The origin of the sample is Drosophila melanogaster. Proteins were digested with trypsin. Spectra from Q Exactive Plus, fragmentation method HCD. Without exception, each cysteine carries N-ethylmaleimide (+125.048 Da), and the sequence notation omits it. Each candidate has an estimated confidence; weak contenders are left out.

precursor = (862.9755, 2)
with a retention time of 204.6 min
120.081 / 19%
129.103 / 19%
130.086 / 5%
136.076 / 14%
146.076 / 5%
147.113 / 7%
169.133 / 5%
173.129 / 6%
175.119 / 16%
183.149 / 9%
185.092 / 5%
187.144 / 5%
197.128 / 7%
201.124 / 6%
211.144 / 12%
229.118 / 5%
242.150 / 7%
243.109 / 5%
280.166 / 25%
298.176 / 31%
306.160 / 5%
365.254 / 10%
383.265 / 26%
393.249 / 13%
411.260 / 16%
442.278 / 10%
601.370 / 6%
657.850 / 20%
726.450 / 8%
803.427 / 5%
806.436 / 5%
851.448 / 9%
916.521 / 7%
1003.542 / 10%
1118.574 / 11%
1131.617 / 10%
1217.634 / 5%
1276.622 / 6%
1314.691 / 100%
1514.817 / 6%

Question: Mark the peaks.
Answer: 175.119 is y1; 601.370 is y5; 803.427 is y7; 1003.542 is y9; 1118.574 is y10; 1217.634 is y11; 1314.691 is y12; 657.850 is y12(2+); 1514.817 is y14; 806.436 is y15(2+); 211.144 is b2; 298.176 is b3; 411.260 is b4; 280.166 is b3-18; 393.249 is b4-18; 183.149 is a2; 383.265 is a4; 169.133 is int. PV-28; 173.129 is int. SI-28; 185.092 is int. PS; 197.128 is int. PV; 201.124 is int. SI

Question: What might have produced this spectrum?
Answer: LPSIPVDSLSDVDVLR [secure, 99%]

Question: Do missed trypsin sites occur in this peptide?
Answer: There are none.